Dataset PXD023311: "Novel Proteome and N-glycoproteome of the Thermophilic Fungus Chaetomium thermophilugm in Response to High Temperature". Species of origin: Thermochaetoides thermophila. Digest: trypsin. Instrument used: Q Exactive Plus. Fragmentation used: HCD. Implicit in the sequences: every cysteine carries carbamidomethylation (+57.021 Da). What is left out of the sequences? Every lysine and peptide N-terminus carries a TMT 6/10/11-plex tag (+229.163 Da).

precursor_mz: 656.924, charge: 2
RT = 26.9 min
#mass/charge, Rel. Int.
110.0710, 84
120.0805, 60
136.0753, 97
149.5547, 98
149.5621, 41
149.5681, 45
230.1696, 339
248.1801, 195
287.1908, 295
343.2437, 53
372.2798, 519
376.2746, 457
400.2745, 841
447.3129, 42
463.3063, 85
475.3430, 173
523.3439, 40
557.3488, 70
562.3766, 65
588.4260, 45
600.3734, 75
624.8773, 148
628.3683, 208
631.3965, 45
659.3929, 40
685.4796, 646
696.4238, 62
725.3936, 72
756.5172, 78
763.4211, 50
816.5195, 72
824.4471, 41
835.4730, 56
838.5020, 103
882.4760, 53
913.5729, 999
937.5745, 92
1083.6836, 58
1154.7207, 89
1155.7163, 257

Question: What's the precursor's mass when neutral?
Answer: From (m/z − 1.00728) × 2 we get 1311.833 Da.

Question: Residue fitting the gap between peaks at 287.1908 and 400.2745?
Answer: Here the gap is 113.0837, a match for leucine or isoleucine (L/I) with its residue mass of 113.0841.

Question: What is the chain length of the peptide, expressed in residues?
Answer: A total of 8 residues.

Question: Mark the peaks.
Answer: 376.27 is y_1 +K, 475.34 is y_2 +V, 588.43 is y_3 +L, 685.48 is y_4 +P, 343.24 is y_4^2, 816.52 is y_5 +M, 913.57 is y_6 +P, 287.19 is b_1 +G, 400.27 is b_2 +I, 628.37 is b_4 +PM, 838.50 is b_6 +PL, 937.57 is b_7 +V, 372.28 is a_2, 600.37 is a_4, 230.17 is tag ion

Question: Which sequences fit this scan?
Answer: GIPMPLVK - secure, 99%

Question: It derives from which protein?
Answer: non-specific serine/threonine protein kinase (CTHT_0004130, G0RZT6, Chaetomium thermophilum), residues 212 to 219.

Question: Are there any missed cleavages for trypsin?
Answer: None present.

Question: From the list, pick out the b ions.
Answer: b1, b2, b4, b6 and b7.